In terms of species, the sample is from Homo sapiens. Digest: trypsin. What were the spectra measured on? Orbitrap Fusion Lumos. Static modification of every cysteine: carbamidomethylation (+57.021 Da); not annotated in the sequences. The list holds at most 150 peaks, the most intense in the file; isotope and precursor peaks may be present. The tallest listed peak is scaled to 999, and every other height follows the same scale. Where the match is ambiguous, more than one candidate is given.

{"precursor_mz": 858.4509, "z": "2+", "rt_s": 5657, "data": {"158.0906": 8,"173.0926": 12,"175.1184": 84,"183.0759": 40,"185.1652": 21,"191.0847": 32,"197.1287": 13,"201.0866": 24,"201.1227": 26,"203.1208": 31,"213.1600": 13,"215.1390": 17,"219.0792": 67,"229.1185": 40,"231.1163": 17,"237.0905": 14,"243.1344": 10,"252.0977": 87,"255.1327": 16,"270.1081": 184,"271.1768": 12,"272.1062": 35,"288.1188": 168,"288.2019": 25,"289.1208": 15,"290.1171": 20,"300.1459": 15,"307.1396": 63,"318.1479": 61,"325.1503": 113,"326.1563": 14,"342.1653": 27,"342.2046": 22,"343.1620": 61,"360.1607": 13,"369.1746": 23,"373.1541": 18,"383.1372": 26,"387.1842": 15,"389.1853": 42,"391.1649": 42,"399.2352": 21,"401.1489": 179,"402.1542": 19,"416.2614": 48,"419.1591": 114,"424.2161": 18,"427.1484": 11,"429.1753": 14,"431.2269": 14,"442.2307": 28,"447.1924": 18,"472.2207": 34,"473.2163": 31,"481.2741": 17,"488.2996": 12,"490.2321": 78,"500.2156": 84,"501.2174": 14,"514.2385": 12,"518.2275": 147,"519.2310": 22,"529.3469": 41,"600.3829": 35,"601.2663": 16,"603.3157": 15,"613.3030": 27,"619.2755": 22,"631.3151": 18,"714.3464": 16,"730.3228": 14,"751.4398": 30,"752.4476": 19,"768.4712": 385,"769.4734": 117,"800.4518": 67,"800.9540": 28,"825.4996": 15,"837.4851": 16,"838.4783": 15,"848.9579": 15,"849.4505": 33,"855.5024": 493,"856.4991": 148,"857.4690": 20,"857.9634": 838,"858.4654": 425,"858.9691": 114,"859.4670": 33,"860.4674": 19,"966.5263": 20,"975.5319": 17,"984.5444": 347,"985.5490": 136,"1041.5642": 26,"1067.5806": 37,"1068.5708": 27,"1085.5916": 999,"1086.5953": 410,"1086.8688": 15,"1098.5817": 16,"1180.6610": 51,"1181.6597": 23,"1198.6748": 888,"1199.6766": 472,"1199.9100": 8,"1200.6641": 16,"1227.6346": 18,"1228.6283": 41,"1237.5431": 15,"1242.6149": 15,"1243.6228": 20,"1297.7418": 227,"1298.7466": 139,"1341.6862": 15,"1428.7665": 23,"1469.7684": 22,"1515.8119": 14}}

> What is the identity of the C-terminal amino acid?
R = arginine.

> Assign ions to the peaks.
{"1085.5916": "y10", "1198.6748": "y11", "855.5024": "y8", "1199.6766": "y11+i", "1086.5953": "y10+i", "768.4712": "y7", "984.5444": "y9", "1297.7418": "y12", "270.1081": "b3-H2O", "401.1489": "b4-H2O", "288.1188": "b3", "856.4991": "y8+i", "518.2275": "b5", "1298.7466": "y12+i", "985.5490": "y9+i", "769.4734": "y7+i", "419.1591": "b4", "175.1184": "y1", "500.2156": "b5-H2O", "490.2321": "a5", "219.0792": "internal SM", "318.1479": "internal SMV", "1180.6610": "y11-H2O", "416.2614": "y3", "391.1649": "a4", "389.1853": "internal ASMV", "529.3469": "y4", "183.0759": "b2-H2O", "1067.5806": "y10-H2O", "600.3829": "y5", "272.1062": "internal ASM-H2O", "849.4505": "precursor-H2O^2", "191.0847": "internal SM-CO", "203.1208": "internal MV-CO", "751.4398": "y7-NH3", "1068.5708": "y10-NH3", "613.3030": "b6-H2O", "288.2019": "y2", "201.0866": "b2", "1181.6597": "y11-H2O+i", "519.2310": "b5+i", "185.1652": "internal VI-CO", "399.2352": "y3-NH3", "966.5263": "y9-H2O", "290.1171": "internal ASM", "402.1542": "b4-H2O+i", "752.4476": "y7-NH3+i", "631.3151": "b6", "231.1163": "internal MV", "481.2741": "internal PAALQ", "215.1390": "internal IT", "714.3464": "b7-H2O", "837.4851": "y8-H2O", "603.3157": "a6", "289.1208": "b3+i", "838.4783": "y8-NH3", "1515.8119": "y14", "501.2174": "b5-H2O+i", "213.1600": "internal VI", "197.1287": "internal IT-H2O", "271.1768": "y2-NH3", "173.0926": "a2", "158.0906": "y1-NH3"}

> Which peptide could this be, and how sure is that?
EASMVITESPAALQLR (confidence 99%)

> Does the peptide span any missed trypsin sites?
Missed sites: 0.

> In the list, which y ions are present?
y1, y2, y3, y4, y5, y7, y8, y9, y10, y11, y12 and y14.